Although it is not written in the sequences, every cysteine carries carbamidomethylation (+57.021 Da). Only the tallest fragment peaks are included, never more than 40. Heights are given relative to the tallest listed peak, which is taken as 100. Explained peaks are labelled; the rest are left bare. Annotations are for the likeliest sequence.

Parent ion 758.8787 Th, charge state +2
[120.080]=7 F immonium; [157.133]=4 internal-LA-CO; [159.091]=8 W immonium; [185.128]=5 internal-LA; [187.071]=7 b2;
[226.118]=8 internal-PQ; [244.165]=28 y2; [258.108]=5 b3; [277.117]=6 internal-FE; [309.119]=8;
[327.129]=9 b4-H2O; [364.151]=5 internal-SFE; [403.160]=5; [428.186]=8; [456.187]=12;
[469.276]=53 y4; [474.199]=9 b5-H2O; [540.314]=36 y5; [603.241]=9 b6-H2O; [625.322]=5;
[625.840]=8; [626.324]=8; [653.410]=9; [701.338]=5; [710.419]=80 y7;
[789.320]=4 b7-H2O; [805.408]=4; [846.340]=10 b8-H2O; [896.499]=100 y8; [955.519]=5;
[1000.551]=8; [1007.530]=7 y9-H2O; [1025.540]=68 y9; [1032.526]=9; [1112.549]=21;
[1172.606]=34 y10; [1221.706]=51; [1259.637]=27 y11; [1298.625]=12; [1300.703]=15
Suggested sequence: EGASFEWGLAPQPK
Conf.: high
Mods: none
Elemental formula: C70H101N17O21
Calculated mass: 1515.7358 Da
Cleavages seen: 9 of 13
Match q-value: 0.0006
Neutral mass: 1515.743 Da
Cleavage: one end was not made by the enzyme
Residues the ladder does not order: E1-G2, G8-L9, P11-Q12, P13-K14

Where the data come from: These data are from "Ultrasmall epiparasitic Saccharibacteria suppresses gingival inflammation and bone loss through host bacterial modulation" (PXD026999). Material from Schaalia odontolytica was analysed. For digestion, trypsin was used. Analysis was carried out on Orbitrap Fusion.